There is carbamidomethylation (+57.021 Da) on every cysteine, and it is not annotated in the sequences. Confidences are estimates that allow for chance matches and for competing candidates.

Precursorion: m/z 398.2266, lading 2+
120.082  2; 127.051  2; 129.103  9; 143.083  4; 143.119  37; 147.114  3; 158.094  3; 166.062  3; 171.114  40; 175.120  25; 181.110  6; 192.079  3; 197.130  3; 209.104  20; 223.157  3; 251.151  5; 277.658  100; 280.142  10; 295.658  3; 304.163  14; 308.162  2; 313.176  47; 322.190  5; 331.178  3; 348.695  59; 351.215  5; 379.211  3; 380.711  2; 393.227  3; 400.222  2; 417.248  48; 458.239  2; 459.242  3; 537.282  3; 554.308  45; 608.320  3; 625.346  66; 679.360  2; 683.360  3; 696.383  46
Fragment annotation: 175.120: y1 +R | 304.163: y2 +E | 417.248: y3 +I | 554.308: y4 +H | 277.658: y4++ | 625.346: y5 +A | 313.176: y5++ | 696.383: y6 +A | 348.695: y6++ | 171.114: b2 +VA | 379.211: b4 +AH | 158.094: y1-NH3 | 400.222: y3-NH3 | 537.282: y4-NH3 | 608.320: y5-NH3 | 679.360: y6-NH3 | 143.119: a2 | 351.215: a4 | 143.083: internal-AA | 181.110: internal-AH-CO | 209.104: internal-AH | 223.157: internal-HI-CO | 251.151: internal-HI | 280.142: internal-AAH | 322.190: internal-AHI | 393.227: internal-AAHI
Leading candidate: VAAHIER
Confidence: very high
Matched intensity: 93%
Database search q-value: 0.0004
Neutral mass: 794.439 Da
Stretches of unproven order: none

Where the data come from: Material from Trichoplusia ni was analysed. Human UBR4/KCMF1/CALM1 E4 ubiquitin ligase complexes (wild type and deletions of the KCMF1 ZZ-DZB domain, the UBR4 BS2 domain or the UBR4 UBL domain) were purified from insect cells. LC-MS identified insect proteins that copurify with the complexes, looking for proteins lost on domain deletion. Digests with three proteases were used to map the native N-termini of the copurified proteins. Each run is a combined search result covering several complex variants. Sample details: strain: High Five cells; material: purified recombinant human UBR4/KCMF1/CALM1 complex with copurified insect proteins; extract: HisTrap affinity and size-exclusion purification. The sample was digested using trypsin. MS2 spectra: HCD, acquired on Orbitrap Exploris 480.